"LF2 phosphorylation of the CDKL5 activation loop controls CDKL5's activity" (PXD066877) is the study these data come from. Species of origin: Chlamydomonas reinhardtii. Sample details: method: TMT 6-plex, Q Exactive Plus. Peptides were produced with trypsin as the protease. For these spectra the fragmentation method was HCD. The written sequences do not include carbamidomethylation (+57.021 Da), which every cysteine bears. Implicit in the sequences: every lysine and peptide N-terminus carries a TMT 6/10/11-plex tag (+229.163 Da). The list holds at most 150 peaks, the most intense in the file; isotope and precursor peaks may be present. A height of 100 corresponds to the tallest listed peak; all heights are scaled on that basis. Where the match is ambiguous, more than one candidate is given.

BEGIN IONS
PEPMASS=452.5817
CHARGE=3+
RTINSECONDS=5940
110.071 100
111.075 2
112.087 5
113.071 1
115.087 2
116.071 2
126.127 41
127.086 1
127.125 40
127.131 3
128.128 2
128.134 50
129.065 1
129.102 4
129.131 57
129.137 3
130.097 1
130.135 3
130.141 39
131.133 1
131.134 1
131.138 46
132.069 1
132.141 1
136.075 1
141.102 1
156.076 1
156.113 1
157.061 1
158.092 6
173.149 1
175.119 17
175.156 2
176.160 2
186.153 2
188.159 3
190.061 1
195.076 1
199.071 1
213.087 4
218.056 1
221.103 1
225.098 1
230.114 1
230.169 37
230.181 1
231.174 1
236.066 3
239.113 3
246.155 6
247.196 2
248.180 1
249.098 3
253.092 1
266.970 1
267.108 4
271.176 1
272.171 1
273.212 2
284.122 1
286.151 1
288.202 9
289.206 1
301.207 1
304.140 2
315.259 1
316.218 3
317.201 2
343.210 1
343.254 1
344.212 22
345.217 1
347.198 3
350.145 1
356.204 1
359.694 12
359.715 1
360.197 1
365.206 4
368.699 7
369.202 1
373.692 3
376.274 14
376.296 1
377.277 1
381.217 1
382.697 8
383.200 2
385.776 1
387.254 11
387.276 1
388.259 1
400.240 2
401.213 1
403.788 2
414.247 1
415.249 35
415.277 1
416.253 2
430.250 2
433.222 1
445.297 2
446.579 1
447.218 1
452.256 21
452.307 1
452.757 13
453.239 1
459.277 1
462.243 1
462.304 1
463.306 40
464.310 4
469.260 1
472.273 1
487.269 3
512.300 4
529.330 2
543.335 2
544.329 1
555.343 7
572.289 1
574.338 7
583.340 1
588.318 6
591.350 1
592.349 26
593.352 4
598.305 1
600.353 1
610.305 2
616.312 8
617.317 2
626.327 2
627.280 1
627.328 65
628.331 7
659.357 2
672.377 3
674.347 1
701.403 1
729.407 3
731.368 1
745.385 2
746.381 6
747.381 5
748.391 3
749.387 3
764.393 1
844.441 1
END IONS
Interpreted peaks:
| m/z | ion |
|---|---|
| 110.071 | imm H |
| 111.075 | imm H+i |
| 126.127 | reporter ion |
| 127.125 | reporter ion |
| 127.131 | reporter ion |
| 128.128 | reporter ion |
| 128.134 | reporter ion |
| 129.131 | reporter ion |
| 129.137 | reporter ion |
| 130.135 | reporter ion |
| 130.141 | reporter ion |
| 131.133 | reporter ion |
| 131.134 | reporter ion |
| 131.138 | reporter ion |
| 132.141 | reporter ion+i |
| 213.087 | int. PD |
| 225.098 | int. DH-CO |
| 230.169 | whole tag |
| 231.174 | whole tag+i |
| 239.113 | int. HE-CO |
| 249.098 | int. HE-H2O |
| 253.092 | int. DH |
| 267.108 | int. HE |
| 284.122 | int. APD |
| 316.218 | a1 |
| 344.212 | b1 |
| 345.217 | b1+i |
| 350.145 | int. PDH |
| 356.204 | y4-H2O²⁺ |
| 365.206 | y4²⁺ |
| 373.692 | b5-H2O²⁺ |
| 376.274 | y1 |
| 377.277 | y1+i |
| 382.697 | b5²⁺ |
| 383.200 | b5²⁺+i |
| 387.254 | a2 |
| 388.259 | a2+i |
| 415.249 | b2 |
| 416.253 | b2+i |
| 445.297 | y2-H2O |
| 446.579 | precursor-H2O³⁺ |
| 447.218 | b6²⁺ |
| 462.243 | y6-H2O²⁺ |
| 463.306 | y2 |
| 464.310 | y2+i |
| 512.300 | b3 |
| 574.338 | y3-H2O |
| 592.349 | y3 |
| 593.352 | y3+i |
| 610.305 | b4-NH3 |
| 627.328 | b4 |
| 628.331 | b4+i |
| 729.407 | y4 |
| 746.381 | b5-H2O |
| 747.381 | b5-H2O+i |
| 748.391 | b5-H2O+2i |
| 764.393 | b5 |
| 844.441 | y5 |
Interpretation: NAPDHESK (high)
PTMs: only the fixed ones
Monoisotopic mass: 1354.7247 Da
Precursor mass error: -1.0 ppm
Matched intensity: 77%
Cleavages seen: 7 of 7
Source protein: Uncharacterized protein (CHLRE_11g482001v5, A0A2K3D8S7)
Position in protein: 1078-1085
Precursor neutral mass: 1354.723 Da
Residues whose order the peaks leave open: none